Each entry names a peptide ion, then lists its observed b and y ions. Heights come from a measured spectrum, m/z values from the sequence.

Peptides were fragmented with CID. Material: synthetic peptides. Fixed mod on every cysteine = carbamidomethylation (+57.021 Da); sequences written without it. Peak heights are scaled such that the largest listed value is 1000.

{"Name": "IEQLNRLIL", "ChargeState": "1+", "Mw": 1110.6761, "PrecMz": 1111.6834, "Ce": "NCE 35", "ms2": [[371.193,39,"b3"],[484.277,37,"b4"],[514.371,38,"y4"],[598.320,22,"b5"],[628.414,32,"y5"],[741.498,46,"y6"],[754.421,409,"b6"],[867.505,187,"b7"],[869.557,1000,"y7"],[980.589,362,"b8"],[998.599,722,"y8"]]}

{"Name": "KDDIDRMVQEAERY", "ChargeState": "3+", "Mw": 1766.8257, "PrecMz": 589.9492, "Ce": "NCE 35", "ms2": [[169.595,1,"y2 2+"],[182.081,12,"y1"],[234.116,1,"y3 2+"],[244.129,9,"b2"],[269.635,2,"y4 2+"],[294.137,2,"b5 2+"],[334.156,1,"y5 2+"],[338.182,26,"y2"],[359.156,22,"b3"],[372.188,7,"b6 2+"],[398.185,9,"y6 2+"],[437.708,5,"b7 2+"],[447.719,3,"y7 2+"],[467.225,17,"y3"],[472.240,6,"b4"],[487.242,39,"b8 2+"],[513.240,5,"y8 2+"],[538.262,56,"y4"],[551.271,23,"b9 2+"],[591.290,5,"y9 2+"],[615.793,10,"b10 2+"],[648.804,60,"y10 2+"],[651.311,7,"b11 2+"],[667.305,63,"y5"],[705.346,197,"y11 2+"],[715.833,15,"b12 2+"],[743.368,9,"b6"],[762.859,356,"y12 2+"],[793.883,21,"b13 2+"],[795.363,62,"y6"],[820.373,1000,"y13 2+"],[874.409,2,"b7"],[894.432,10,"y7"],[973.477,9,"b8"],[1025.472,5,"y8"],[1101.536,1,"b9"]]}

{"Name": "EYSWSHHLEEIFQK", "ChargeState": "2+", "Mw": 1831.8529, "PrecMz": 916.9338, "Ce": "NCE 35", "ms2": [[275.171,19,"y2"],[380.145,34,"b3"],[422.240,258,"y3"],[464.191,8,"b7 2+"],[522.280,35,"y8 2+"],[535.324,263,"y4"],[566.225,85,"b4"],[585.254,84,"b9 2+"],[590.809,205,"y9 2+"],[634.325,61,"y10 2+"],[649.775,228,"b10 2+"],[653.257,105,"b5"],[664.366,261,"y5"],[706.318,438,"b11 2+"],[727.365,291,"y11 2+"],[770.881,670,"y12 2+"],[779.852,246,"b12 2+"],[790.315,218,"b6"],[793.409,143,"y6"],[843.881,492,"b13 2+"],[852.412,1000,"y13 2+"],[906.493,254,"y7"],[927.374,115,"b7"],[1040.458,135,"b8"],[1043.552,541,"y8"],[1169.501,175,"b9"],[1180.611,300,"y9"],[1267.643,266,"y10"],[1298.544,298,"b10"],[1411.628,344,"b11"],[1453.722,27,"y11"],[1540.754,123,"y12"],[1558.696,212,"b12"],[1686.755,53,"b13"]]}

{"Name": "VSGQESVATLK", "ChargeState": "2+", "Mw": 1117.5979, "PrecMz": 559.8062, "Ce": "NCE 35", "ms2": [[187.108,179,"b2"],[244.129,16,"b3"],[260.197,95,"y2"],[361.245,267,"y3"],[372.188,154,"b4"],[374.216,1,"y7 2+"],[432.282,314,"y4"],[438.245,63,"y8 2+"],[466.756,228,"y9 2+"],[501.230,184,"b5"],[510.272,427,"y10 2+"],[531.350,154,"y5"],[588.262,34,"b6"],[618.382,493,"y6"],[687.331,82,"b7"],[747.425,712,"y7"],[758.368,81,"b8"],[859.416,41,"b9"],[875.483,131,"y8"],[932.505,1000,"y9"],[972.500,57,"b10"],[1019.537,334,"y10"]]}

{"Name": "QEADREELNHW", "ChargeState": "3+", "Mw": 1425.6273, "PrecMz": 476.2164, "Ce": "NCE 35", "ms2": [[205.097,347,"y1"],[258.108,51,"b2"],[285.145,179,"y4 2+"],[329.146,27,"b3"],[342.156,99,"y2"],[349.666,41,"y5 2+"],[365.162,35,"b6 2+"],[414.188,83,"y6 2+"],[444.173,112,"b4"],[456.199,523,"y3"],[486.225,29,"b8 2+"],[492.238,486,"y7 2+"],[543.247,30,"b9 2+"],[549.752,534,"y8 2+"],[569.283,632,"y4"],[585.270,1000,"y9 2+"],[600.274,5,"b5"],[611.776,525,"b10 2+"],[649.792,95,"y10 2+"],[698.326,135,"y5"],[729.316,16,"b6"],[827.368,37,"y6"],[1085.486,5,"b9"]]}

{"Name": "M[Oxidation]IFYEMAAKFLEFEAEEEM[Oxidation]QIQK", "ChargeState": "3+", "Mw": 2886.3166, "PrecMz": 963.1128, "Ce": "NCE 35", "ms2": [[275.171,17,"y2"],[332.178,17,"y5 2+"],[388.255,87,"y3"],[408.195,8,"b3"],[461.221,44,"y7 2+"],[516.314,111,"y4"],[551.259,39,"b9 2+"],[561.261,30,"y9 2+"],[571.258,30,"b4"],[624.793,46,"b10 2+"],[625.782,62,"y10 2+"],[663.349,173,"y5"],[681.335,148,"b11 2+"],[699.316,34,"y11 2+"],[700.301,46,"b5"],[745.857,80,"b12 2+"],[763.838,105,"y12 2+"],[792.392,346,"y6"],[819.391,264,"b13 2+"],[831.342,210,"b6"],[883.912,226,"b14 2+"],[893.914,120,"y14 2+"],[919.431,392,"b15 2+"],[921.435,610,"y7"],[973.416,98,"b8"],[983.952,33,"b16 2+"],[993.480,56,"y16 2+"],[1048.473,178,"b17 2+"],[1050.477,159,"y8"],[1094.519,84,"y18 2+"],[1101.511,59,"b9"],[1112.995,109,"b18 2+"],[1121.514,184,"y9"],[1186.512,272,"b19 2+"],[1240.572,60,"y20 2+"],[1248.579,155,"b10"],[1250.542,502,"b20 2+"],[1250.557,502,"y10"],[1307.083,1000,"b21 2+"],[1314.106,184,"y21 2+"],[1361.663,158,"b11"],[1371.113,841,"b22 2+"],[1397.625,42,"y11"],[1490.706,97,"b12"],[1526.668,40,"y12"],[1637.774,96,"b13"],[1639.752,22,"y13"],[1766.817,85,"b14"],[1786.820,2,"y14"],[1837.854,29,"b15"],[1914.915,5,"y15"],[1966.896,13,"b16"]]}

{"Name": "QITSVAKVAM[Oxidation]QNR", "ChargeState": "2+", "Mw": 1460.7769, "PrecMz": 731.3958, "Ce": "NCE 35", "ms2": [[242.150,58,"b2"],[289.162,40,"y2"],[343.198,76,"b3"],[364.719,11,"b7 2+"],[367.684,20,"y6 2+"],[414.253,29,"b8 2+"],[417.220,115,"y3"],[430.230,32,"b4"],[431.732,33,"y7 2+"],[467.250,124,"y8 2+"],[516.785,34,"y9 2+"],[523.289,13,"b10 2+"],[529.298,113,"b5"],[560.301,169,"y10 2+"],[564.256,291,"y4"],[587.318,28,"b11 2+"],[600.335,163,"b6"],[610.824,701,"y11 2+"],[635.293,1000,"y5"],[644.340,44,"b12 2+"],[667.366,339,"y12 2+"],[734.361,49,"y6"],[827.499,285,"b8"],[862.456,604,"y7"],[898.536,143,"b9"],[933.493,941,"y8"],[1032.562,188,"y9"],[1045.571,47,"b10"],[1119.594,162,"y10"],[1173.630,36,"b11"],[1220.642,314,"y11"],[1287.673,56,"b12"],[1333.726,12,"y12"]]}

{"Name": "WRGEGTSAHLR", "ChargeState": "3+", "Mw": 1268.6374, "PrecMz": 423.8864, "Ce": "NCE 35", "ms2": [[172.097,6,"b2 2+"],[175.119,439,"y1"],[200.608,11,"b3 2+"],[213.135,680,"y3 2+"],[248.653,380,"y4 2+"],[265.130,31,"b4 2+"],[288.203,842,"y2"],[292.169,823,"y5 2+"],[293.640,73,"b5 2+"],[343.188,331,"b2"],[344.164,150,"b6 2+"],[371.204,529,"y7 2+"],[387.680,161,"b7 2+"],[400.209,147,"b3"],[423.199,4,"b8 2+"],[425.262,42,"y3"],[435.725,16,"y8 2+"],[464.236,184,"y9 2+"],[491.728,282,"b9 2+"],[496.299,1000,"y4"],[529.252,448,"b4"],[542.286,122,"y10 2+"],[548.270,166,"b10 2+"],[583.331,963,"y5"],[586.273,403,"b5"],[684.379,36,"y6"],[687.321,352,"b6"],[741.400,20,"y7"],[774.353,176,"b7"],[845.390,333,"b8"],[982.449,3,"b9"]]}

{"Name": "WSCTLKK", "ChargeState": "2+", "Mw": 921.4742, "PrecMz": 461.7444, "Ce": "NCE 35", "ms2": [[147.113,152,"y1"],[245.173,63,"y4 2+"],[274.119,199,"b2"],[275.208,117,"y2"],[325.189,52,"y5 2+"],[368.705,131,"y6 2+"],[388.292,447,"y3"],[434.149,69,"b3"],[489.340,158,"y4"],[535.197,29,"b4"],[648.281,151,"b5"],[649.370,1000,"y5"],[736.402,782,"y6"],[776.376,117,"b6"]]}

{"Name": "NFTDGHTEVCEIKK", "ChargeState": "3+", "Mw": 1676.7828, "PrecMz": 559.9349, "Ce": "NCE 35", "ms2": [[194.650,1,"y3 2+"],[259.171,1,"y4 2+"],[262.119,64,"b2"],[275.208,3,"y2"],[336.640,1,"b6 2+"],[339.186,5,"y5 2+"],[363.166,6,"b3"],[387.164,3,"b7 2+"],[388.720,15,"y6 2+"],[453.242,6,"y7 2+"],[478.193,9,"b4"],[501.220,9,"b9 2+"],[503.766,16,"y8 2+"],[517.334,21,"y4"],[535.215,31,"b5"],[572.295,9,"y9 2+"],[600.806,61,"y10 2+"],[645.756,6,"b11 2+"],[658.319,85,"y11 2+"],[672.274,6,"b6"],[677.365,12,"y5"],[708.843,1000,"y12 2+"],[766.346,10,"b13 2+"],[773.321,11,"b7"],[776.433,9,"y6"],[782.377,58,"y13 2+"],[902.364,3,"b8"],[905.476,3,"y7"],[1001.432,1,"b9"],[1006.524,5,"y8"],[1143.583,1,"y9"],[1161.463,1,"b10"],[1290.505,1,"b11"],[1403.590,1,"b12"]]}

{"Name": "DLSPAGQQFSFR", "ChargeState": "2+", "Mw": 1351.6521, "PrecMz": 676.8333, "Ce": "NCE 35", "ms2": [[229.118,16,"b2"],[316.150,39,"b3"],[322.187,17,"y2"],[409.219,43,"y3"],[413.203,2,"b4"],[470.735,4,"y8 2+"],[484.240,15,"b5"],[519.262,1000,"y9 2+"],[541.262,10,"b6"],[556.288,41,"y4"],[562.778,530,"y10 2+"],[619.320,14,"y11 2+"],[669.320,14,"b7"],[684.346,38,"y5"],[797.379,21,"b8"],[812.405,21,"y6"],[869.426,72,"y7"],[940.464,21,"y8"],[944.447,31,"b9"],[1031.479,15,"b10"],[1037.516,183,"y9"],[1124.548,28,"y10"],[1178.548,12,"b11"]]}

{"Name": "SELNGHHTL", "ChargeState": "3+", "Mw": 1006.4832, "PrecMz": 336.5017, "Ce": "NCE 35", "ms2": [[132.102,18,"y1"],[217.082,180,"b2"],[233.150,14,"y2"],[254.137,4,"y4 2+"],[282.648,9,"y5 2+"],[330.166,124,"b3"],[339.670,8,"y6 2+"],[370.208,8,"y3"],[388.178,107,"b7 2+"],[396.212,1000,"y7 2+"],[438.702,78,"b8 2+"],[444.209,1,"b4"],[460.733,68,"y8 2+"],[501.230,13,"b5"],[507.267,3,"y4"],[564.289,11,"y5"],[638.289,1,"b6"],[678.332,5,"y6"],[775.348,1,"b7"],[791.416,1,"y7"]]}

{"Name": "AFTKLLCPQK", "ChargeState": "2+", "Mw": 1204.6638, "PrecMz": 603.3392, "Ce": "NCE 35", "ms2": [[219.113,68,"b2"],[275.171,40,"y2"],[281.173,2,"b5 2+"],[320.160,110,"b3"],[323.173,2,"y5 2+"],[372.224,536,"y3"],[443.763,221,"y7 2+"],[448.255,63,"b4"],[466.257,7,"b8 2+"],[494.286,806,"y8 2+"],[530.286,19,"b9 2+"],[532.255,802,"y4"],[561.340,289,"b5"],[567.821,192,"y9 2+"],[645.339,756,"y5"],[674.424,500,"b6"],[758.423,1000,"y6"],[834.454,537,"b7"],[886.518,273,"y7"],[931.507,31,"b8"],[987.566,290,"y8"],[1059.566,184,"b9"],[1134.634,3,"y9"]]}

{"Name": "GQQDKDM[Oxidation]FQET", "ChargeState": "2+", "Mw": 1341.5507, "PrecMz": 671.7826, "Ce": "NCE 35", "ms2": [[186.087,1,"b2"],[249.108,34,"y2"],[279.138,2,"b5 2+"],[314.146,25,"b3"],[377.167,39,"y3"],[410.169,11,"b7 2+"],[429.173,41,"b4"],[457.700,3,"y7 2+"],[483.703,17,"b8 2+"],[524.235,46,"y4"],[547.732,144,"b9 2+"],[557.268,86,"b5"],[579.243,134,"y9 2+"],[612.253,1000,"b10 2+"],[643.272,8,"y10 2+"],[672.295,1,"b6"],[786.297,36,"y6"],[819.330,120,"b7"],[914.392,35,"y7"],[966.399,177,"b8"],[1029.419,71,"y8"],[1094.457,300,"b9"],[1157.478,57,"y9"],[1223.500,5,"b10"]]}